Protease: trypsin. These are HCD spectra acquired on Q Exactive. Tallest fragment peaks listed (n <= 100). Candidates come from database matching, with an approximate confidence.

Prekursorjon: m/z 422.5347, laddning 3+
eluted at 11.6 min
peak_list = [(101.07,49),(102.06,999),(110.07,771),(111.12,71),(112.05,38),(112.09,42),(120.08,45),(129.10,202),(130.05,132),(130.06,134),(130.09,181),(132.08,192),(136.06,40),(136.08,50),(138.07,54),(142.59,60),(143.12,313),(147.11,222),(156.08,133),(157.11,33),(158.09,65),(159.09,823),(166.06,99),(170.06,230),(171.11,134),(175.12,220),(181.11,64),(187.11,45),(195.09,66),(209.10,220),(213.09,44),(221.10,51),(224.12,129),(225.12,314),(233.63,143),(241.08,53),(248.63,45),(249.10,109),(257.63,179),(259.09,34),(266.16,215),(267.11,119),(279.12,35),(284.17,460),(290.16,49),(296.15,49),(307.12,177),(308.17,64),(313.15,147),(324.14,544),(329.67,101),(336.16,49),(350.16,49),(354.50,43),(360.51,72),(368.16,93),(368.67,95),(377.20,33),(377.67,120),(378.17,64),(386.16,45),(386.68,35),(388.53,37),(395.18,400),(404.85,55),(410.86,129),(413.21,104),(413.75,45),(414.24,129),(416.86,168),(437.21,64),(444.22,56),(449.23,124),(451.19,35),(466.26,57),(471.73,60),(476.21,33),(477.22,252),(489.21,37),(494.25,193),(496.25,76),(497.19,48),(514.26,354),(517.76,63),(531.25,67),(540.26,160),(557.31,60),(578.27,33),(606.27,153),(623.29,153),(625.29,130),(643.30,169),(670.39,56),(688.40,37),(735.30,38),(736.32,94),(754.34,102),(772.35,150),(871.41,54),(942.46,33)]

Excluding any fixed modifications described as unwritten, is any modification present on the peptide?
No, nothing to report.

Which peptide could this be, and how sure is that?
WHAVEETEHK - very high, 99%

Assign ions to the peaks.
| m/z | ion |
|---|---|
| 102.06 | immonium E |
| 110.07 | immonium H |
| 129.10 | y1-H2O+ |
| 130.09 | y1-NH3+ |
| 142.59 | y2++ |
| 143.12 | internal AV-CO |
| 147.11 | y1+ |
| 159.09 | immonium W |
| 171.11 | internal AV |
| 181.11 | internal HA-CO |
| 209.10 | internal HA |
| 241.08 | internal EE-H2O |
| 248.63 | y4-H2O++ |
| 249.10 | internal EH-H2O |
| 257.63 | y4++ |
| 259.09 | internal EE |
| 266.16 | y2-H2O+ |
| 267.11 | internal EH |
| 284.17 | y2+ |
| 296.15 | a2+ |
| 308.17 | internal HAV |
| 313.15 | y5-H2O++ |
| 324.14 | b2+ |
| 360.51 | y9+++ |
| 368.16 | internal TEH |
| 377.67 | y6-H2O++ |
| 378.17 | y6-NH3++ |
| 386.68 | y6++ |
| 395.18 | b3+ |
| 413.21 | y3+ |
| 416.86 | precursor-NH3+++ |
| 437.21 | internal HAVE |
| 466.26 | a4+ |
| 471.73 | y8++ |
| 494.25 | b4+ |
| 496.25 | y4-H2O+ |
| 514.26 | y4+ |
| 531.25 | y9-H2O++ |
| 540.26 | y9++ |
| 623.29 | b5+ |
| 625.29 | y5-H2O+ |
| 643.30 | y5+ |
| 754.34 | y6-H2O+ |
| 772.35 | y6+ |
| 871.41 | y7+ |